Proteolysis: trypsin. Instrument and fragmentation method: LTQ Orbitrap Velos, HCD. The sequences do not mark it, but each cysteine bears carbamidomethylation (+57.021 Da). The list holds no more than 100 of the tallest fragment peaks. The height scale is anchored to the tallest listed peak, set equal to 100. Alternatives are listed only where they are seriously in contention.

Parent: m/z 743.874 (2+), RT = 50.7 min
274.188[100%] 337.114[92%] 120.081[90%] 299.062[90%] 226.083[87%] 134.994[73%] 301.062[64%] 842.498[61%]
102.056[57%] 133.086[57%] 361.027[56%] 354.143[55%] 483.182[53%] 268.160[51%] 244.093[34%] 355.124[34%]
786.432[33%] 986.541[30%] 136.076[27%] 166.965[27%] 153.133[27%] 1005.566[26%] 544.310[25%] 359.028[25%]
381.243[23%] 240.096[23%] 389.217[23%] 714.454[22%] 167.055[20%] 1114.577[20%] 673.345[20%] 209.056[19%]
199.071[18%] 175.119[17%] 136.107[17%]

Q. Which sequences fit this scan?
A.
1. ENEQSLLEYLDK(+6.02): 99%

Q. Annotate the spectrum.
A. a1 = 102.056, Y immonium = 136.076, y1-NH3 = 136.107, y1 = 153.133, b2-H2O = 226.083, b2 = 244.093, y2 = 268.160, b3-H2O = 355.124, y3 = 381.243, b4-H2O = 483.182, y4 = 544.310, y5 = 673.345, y6 = 786.432, y8 = 986.541

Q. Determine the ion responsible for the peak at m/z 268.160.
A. The peak at m/z 268.160 is y2: the last 2 residues (DK), charge 1+.

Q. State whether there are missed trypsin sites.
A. The peptide contains none.

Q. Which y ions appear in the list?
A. y1, y2, y3, y4, y5, y6 and y8.